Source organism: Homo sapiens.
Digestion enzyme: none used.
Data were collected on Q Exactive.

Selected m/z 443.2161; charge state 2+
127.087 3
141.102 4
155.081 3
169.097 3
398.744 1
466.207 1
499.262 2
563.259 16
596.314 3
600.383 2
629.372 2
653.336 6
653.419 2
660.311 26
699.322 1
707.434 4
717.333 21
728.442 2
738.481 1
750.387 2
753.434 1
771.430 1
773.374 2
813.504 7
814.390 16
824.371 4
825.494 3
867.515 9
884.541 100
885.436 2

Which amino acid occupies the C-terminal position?
It is methionine (M).

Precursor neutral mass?
By the relation M = (m/z − 1.00728) × 2, M is 884.418 Da.

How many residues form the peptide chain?
Length: 9 residues.

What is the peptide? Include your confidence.
APGPPGRSM(ox)
Chance of being right: 99%

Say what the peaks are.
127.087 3 ?
141.102 4 a2
155.081 3 ?
169.097 3 b2
398.744 1 ?
466.207 1 y4
499.262 2 y5-CH4SO
563.259 16 y5
596.314 3 y6-CH4SO
600.383 2 ?
629.372 2 ?
653.336 6 y7-CH4SO
653.419 2 ?
660.311 26 y6
699.322 1 y7-H2O
707.434 4 ?
717.333 21 y7
728.442 2 ?
738.481 1 ?
750.387 2 y8-CH4SO
753.434 1 ?
771.430 1 ?
773.374 2 ?
813.504 7 ?
814.390 16 y8
824.371 4 ?
825.494 3 ?
867.515 9 ?
884.541 100 ?
885.436 2 ?

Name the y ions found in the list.
y4, y5, y6, y7 and y8.